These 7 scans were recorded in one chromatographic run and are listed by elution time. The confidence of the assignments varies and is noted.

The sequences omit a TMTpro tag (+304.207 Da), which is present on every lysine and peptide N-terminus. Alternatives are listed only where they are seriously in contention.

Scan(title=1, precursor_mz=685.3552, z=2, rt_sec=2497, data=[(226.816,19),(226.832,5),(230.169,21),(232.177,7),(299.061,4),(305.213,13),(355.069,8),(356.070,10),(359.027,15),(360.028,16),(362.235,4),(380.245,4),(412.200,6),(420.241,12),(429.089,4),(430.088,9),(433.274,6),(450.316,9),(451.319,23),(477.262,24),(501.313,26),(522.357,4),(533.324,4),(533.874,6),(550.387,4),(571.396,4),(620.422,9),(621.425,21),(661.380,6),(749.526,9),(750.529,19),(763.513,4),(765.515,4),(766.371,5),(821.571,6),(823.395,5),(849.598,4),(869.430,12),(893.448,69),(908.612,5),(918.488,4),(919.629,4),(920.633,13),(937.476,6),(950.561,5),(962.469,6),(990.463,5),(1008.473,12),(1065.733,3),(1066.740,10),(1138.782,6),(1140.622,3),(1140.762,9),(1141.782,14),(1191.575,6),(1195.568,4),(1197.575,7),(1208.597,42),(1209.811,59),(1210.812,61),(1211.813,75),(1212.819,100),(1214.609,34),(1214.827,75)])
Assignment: GN[+0.9840]SAMGASTLR, probability 0.40; another sequence or form, probability 0.60
Fragment assignments: 305.21: whole tag, 362.24: b1, 477.26: b2, 766.37: b5, 823.40: b6, 893.45: y9, 990.46: y10-18, 1008.47: y10

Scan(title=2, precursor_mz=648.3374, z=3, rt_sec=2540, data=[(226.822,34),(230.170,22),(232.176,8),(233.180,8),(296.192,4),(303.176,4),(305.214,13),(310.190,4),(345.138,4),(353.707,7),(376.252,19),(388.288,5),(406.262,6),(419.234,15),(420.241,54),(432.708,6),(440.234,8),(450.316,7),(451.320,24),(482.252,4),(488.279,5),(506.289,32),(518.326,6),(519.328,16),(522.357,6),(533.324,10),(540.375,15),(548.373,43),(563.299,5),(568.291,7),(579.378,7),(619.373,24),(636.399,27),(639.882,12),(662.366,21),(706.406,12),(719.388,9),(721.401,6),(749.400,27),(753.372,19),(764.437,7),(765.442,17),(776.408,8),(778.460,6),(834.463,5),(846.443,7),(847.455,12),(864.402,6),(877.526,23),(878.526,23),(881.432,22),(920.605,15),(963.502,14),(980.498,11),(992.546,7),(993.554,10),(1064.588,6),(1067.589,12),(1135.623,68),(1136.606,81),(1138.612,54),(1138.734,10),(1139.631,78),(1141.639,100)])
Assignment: NSLSQEVQNAQHQR, probability 0.90
Bond coverage: 10 of 13; Stretches of unproven order: N1-S2, N9-A10, Q13-R14
Fragment assignments: 303.18: y2, 305.21: whole tag, 432.71: y7-17(2+), 440.23: y3, 488.28: b2-18, 506.29: b2, 568.29: y4, 619.37: b3, 706.41: b4, 753.37: y6, 834.46: b5, 864.40: y7-17, 881.43: y7, 963.50: b6, 980.50: y8

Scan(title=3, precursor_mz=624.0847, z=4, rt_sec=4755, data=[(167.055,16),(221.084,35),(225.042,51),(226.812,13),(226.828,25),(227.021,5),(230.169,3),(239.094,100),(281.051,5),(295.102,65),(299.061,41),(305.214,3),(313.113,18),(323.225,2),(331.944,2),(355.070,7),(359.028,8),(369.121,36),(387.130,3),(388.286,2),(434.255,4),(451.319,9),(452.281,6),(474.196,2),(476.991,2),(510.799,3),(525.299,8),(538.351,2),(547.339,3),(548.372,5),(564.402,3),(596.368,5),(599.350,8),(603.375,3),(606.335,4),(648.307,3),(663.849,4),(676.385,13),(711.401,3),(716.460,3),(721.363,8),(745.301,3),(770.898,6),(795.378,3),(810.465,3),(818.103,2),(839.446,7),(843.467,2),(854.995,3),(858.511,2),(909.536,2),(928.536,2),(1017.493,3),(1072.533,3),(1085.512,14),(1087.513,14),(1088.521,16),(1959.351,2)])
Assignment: EIEYLVDDNRVFDEK isolated at M+1, probability 0.90
Bond coverage: 9 of 14; Stretches of unproven order: N9-E14
Fragment assignments: 305.21: whole tag, 434.26: b1, 451.32: y1, 547.34: b2, 606.34: y7(2+), 663.85: y8(2+), 676.39: b3, 721.36: y9(2+), 770.90: y10(2+), 839.45: b4

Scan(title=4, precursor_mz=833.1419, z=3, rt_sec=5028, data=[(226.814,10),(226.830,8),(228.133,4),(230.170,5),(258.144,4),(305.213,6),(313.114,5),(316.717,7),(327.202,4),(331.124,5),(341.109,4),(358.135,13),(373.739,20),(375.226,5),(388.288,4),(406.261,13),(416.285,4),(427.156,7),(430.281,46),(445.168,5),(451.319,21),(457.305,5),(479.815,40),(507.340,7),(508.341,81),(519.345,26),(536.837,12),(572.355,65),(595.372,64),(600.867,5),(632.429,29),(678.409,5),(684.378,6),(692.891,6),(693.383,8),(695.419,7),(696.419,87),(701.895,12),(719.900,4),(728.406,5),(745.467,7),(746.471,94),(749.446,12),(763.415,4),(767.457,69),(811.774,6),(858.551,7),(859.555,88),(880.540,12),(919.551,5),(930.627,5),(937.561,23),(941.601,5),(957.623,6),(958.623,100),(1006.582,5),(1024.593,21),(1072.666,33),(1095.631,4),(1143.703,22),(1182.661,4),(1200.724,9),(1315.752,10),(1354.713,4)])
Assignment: TILNLVNAGN[+0.9840]SASGLATSGK, probability 0.99
Bond coverage: 19 of 19; Stretches of unproven order: none
Fragment assignments: 228.13: int LN, 258.14: int SGL, 305.21: whole tag, 327.20: int NLV, 331.12: int AGN[+0.9840]S, 358.14: int NAGN[+0.9840], 375.23: y5-18(2+), 406.26: b1, 451.32: y1, 508.34: y2, 519.35: b2, 595.37: y3, 632.43: b3, 678.41: y4-18, 696.42: y4, 746.47: b4, 749.45: y5-18, 767.46: y5, 859.56: b5, 880.54: y6, 919.55: y7-18, 930.63: a6, 937.56: y7, 941.60: b6-17, 958.62: b6, 1006.58: y8-18, 1024.59: y8, 1072.67: b7, 1095.63: y9, 1143.70: b8, 1182.66: y10, 1200.72: b9, 1315.75: b10, 1354.71: y12

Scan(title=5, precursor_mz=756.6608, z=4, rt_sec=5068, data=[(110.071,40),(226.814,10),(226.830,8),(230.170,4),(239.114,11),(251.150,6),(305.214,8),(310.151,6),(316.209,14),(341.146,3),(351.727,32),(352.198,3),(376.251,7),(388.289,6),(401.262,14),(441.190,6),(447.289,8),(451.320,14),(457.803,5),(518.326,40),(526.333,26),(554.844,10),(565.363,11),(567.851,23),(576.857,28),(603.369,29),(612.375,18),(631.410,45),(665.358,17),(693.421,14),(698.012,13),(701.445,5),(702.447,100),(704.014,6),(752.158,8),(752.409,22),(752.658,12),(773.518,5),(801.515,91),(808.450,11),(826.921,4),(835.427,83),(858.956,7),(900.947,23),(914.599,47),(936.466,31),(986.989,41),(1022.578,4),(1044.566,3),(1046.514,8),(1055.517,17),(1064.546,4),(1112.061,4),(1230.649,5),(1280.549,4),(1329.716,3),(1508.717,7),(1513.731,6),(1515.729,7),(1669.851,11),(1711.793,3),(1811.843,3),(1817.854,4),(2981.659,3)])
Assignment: AAAIAVIHTAMPAGDVWTIDQNK with a sodium ion in place of a proton (+21.982 Da); the site is not settled, probability 0.90
Fragment assignments: 110.07: imm H, 239.11: int HT, 251.15: int IH, 305.21: whole tag, 310.15: int HTA, 341.15: int PAGD, 352.20: int IHT, 376.25: b1, 441.19: int HTAM, 447.29: b2, 451.32: y1, 518.33: b3, 526.33: b8(2+), 565.36: y2, 567.85: b9-18(2+), 576.86: b9(2+), 603.37: b10-18(2+), 612.38: b10(2+), 631.41: b4, 665.36: y8(2+), 693.42: y3, 702.45: b5, 704.01: y16(3+), 752.16: precursor-18(4+), 752.41: precursor-17(4+), 752.66: precursor-17(4+) isotope, 773.52: a6, 801.52: b6, 826.92: y12-17(2+), 835.43: y12(2+), 900.95: y13(2+), 914.60: b7, 936.47: y14(2+), 986.99: y15(2+), 1044.57: y6, 1046.51: y16-18(2+), 1055.52: y16(2+), 1112.06: y17(2+), 1230.65: y7, 1329.72: y8, 1669.85: y12

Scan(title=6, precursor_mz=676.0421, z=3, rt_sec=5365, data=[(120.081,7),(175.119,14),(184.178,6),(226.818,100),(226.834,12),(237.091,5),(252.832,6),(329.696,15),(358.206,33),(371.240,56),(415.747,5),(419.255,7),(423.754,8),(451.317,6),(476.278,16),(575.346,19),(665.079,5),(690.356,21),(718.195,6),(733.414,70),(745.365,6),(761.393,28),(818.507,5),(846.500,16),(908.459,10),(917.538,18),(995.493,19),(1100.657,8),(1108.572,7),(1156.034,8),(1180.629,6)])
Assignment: NGVTGIALSFAGFDPVR isolated at M+1, probability 0.99
Bond coverage: 12 of 16; Stretches of unproven order: T4-G5, G12-D14, P15-V16
Fragment assignments: 120.08: imm F, 175.12: y1, 371.24: y3, 419.26: b1, 476.28: b2, 575.35: b3, 690.36: y6, 733.41: b5, 761.39: y7, 818.51: a6, 846.50: b6, 908.46: y8, 917.54: b7, 995.49: y9, 1108.57: y10

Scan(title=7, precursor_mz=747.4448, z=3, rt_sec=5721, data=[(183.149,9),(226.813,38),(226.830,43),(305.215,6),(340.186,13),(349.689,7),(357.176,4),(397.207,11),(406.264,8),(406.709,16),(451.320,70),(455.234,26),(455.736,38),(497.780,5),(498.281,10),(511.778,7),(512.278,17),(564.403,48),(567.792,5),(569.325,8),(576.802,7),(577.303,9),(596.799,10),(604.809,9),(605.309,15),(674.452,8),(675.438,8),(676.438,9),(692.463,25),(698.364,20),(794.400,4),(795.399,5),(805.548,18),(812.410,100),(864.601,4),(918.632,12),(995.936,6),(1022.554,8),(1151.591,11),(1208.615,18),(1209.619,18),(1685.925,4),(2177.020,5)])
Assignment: TYENPLEGILLQLK isolated at M+1, probability 0.99
Bond coverage: 12 of 13; Stretches of unproven order: P5-L6
Fragment assignments: 305.22: whole tag, 340.19: int PLE, 397.21: int PLEG, 406.26: b1, 451.32: y1, 564.40: y2, 569.33: b2, 674.45: y3-18, 675.44: y3-17, 676.44: y3-17 isotope, 692.46: y3, 698.36: b3, 794.40: b4-18, 795.40: b4-18 isotope, 805.55: y4, 812.41: b4, 918.63: y5, 1022.55: b6, 1151.59: b7, 1208.62: b8, 1209.62: b8 isotope

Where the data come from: The peptides result from digestion with trypsin. For these measurements the instrument was Orbitrap Fusion Lumos.